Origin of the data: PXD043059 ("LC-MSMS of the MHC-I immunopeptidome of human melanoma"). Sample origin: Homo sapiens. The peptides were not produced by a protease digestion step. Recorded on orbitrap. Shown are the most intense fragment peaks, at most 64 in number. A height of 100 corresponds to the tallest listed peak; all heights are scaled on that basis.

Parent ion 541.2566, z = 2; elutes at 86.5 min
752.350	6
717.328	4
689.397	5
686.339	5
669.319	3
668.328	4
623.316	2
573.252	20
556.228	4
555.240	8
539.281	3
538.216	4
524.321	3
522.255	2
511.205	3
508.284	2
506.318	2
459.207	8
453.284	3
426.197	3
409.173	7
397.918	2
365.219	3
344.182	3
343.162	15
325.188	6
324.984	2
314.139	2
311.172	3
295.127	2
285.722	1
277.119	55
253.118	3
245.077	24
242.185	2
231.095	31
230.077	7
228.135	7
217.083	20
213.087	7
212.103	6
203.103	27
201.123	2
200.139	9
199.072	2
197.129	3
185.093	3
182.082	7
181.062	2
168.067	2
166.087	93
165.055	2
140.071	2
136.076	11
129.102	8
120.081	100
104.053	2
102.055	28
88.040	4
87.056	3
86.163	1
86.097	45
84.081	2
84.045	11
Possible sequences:
#1 TELDNLTEF (prob. 0.99)
Calculated mass: 1080.4975 Da | Error: +1.0 ppm
Interpreted peaks: y1 166.087; y2 295.127; y5 623.316; b2 231.095; b3 344.182; b4 459.207; b5 573.252; b6 686.339; y2-H2O 277.119; b2-H2O 213.087; b5-H2O 555.240; b5-NH3 556.228; b6-H2O 668.328; b6-NH3 669.319; a2 203.103; internal-NL-CO 200.139; internal-NL 228.135; internal-DN 230.077; internal-LDN 343.162; imm. E-H2O 84.045; imm. L/I 86.097; imm. N 87.056; imm. D 88.040; imm. E 102.055; imm. F 120.081